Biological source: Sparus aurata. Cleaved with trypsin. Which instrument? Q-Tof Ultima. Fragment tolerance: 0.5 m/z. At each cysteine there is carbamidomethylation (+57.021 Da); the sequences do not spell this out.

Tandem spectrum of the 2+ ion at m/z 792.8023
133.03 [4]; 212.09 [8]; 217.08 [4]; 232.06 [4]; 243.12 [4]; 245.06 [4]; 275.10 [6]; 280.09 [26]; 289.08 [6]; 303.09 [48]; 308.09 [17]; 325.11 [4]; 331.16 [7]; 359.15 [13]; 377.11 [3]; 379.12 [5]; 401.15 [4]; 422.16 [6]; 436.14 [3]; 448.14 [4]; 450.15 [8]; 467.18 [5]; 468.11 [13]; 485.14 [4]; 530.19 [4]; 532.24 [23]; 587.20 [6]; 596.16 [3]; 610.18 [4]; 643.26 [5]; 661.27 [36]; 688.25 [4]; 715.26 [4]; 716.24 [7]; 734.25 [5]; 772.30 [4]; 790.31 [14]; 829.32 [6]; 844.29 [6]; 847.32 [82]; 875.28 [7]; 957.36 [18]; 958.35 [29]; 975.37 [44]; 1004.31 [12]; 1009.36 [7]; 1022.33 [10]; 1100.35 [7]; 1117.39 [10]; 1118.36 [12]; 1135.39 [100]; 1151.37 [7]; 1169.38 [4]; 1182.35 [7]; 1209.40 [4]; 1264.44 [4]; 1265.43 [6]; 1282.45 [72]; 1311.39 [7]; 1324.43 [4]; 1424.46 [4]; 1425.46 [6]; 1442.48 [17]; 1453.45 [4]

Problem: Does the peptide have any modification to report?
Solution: No, none to report.

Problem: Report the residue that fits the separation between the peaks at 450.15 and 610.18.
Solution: gap=160.03; residue=cysteine (C) with carbamidomethylation; residue mass=160.03

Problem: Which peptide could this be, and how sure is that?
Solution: AACFCQGEERDEL (confidence 99%)

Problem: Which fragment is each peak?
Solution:
243.12 y2-H2O
275.10 a3
303.09 b3
359.15 y3-NH3
422.16 a4
450.15 b4
532.24 y4
610.18 b5
643.26 y5-H2O
661.27 y5
772.30 y6-H2O
790.31 y6
829.32 y7-H2O
847.32 y7
957.36 y8-H2O
958.35 y8-NH3
975.37 y8
1117.39 y9-H2O
1118.36 y9-NH3
1135.39 y9
1209.40 b10
1264.44 y10-H2O
1265.43 y10-NH3
1282.45 y10
1324.43 b11
1424.46 y11-H2O
1442.48 y11
1453.45 b12

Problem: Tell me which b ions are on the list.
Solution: b3, b4, b5, b10, b11 and b12.